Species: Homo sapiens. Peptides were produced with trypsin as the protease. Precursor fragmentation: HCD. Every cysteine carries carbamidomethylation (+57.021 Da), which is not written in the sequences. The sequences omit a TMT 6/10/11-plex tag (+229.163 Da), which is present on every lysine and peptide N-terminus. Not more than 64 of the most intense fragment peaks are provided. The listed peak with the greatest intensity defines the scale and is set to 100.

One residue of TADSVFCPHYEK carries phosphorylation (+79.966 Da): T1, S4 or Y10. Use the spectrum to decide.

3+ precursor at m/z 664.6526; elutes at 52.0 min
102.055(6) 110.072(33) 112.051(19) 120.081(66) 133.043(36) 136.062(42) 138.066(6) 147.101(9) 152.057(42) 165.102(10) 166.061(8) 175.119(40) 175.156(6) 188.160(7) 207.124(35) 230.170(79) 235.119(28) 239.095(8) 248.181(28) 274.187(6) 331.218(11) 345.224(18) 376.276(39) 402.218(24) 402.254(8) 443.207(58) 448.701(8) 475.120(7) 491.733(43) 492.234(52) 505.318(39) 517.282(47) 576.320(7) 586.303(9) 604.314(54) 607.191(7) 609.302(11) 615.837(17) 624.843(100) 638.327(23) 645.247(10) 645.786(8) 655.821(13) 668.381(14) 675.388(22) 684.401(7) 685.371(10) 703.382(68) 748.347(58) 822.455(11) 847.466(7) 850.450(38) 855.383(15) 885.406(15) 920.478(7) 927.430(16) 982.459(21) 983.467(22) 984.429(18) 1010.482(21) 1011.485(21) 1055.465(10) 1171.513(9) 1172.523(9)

The peptide is TADSVFCPHY[Phospho]EK; the site is Y10. Evidence: y4^2 at 443.207, b5 at 703.382 and y3 at 748.347. Fits Y10. Does not fit S4. Looking at y4^2 at 443.207, b5 at 703.382 and y3 at 748.347, the match is with Y10, not with T1.

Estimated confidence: very strong
Annotation:
y1	376.276
y2	505.318
y3	748.347
y4	885.406
y4^2	443.207
y5	982.459
y5^2	491.733
b1	331.218
b2	402.254
b3	517.282
b4	604.314
b5	703.382
b6	850.450
b7	1010.482
b4-18	586.303
b5-18	685.371
a4	576.320
a5	675.388
a6	822.455
int. PH-28	207.124
int. PH	235.119
int. PHY[Phospho]E	607.191
E immonium	102.055
H immonium	110.072
F immonium	120.081
C(cam) immonium	133.043
intact tag	230.170
y5^2 iso1	492.234
y5 iso1	983.467
b7 iso1	1011.485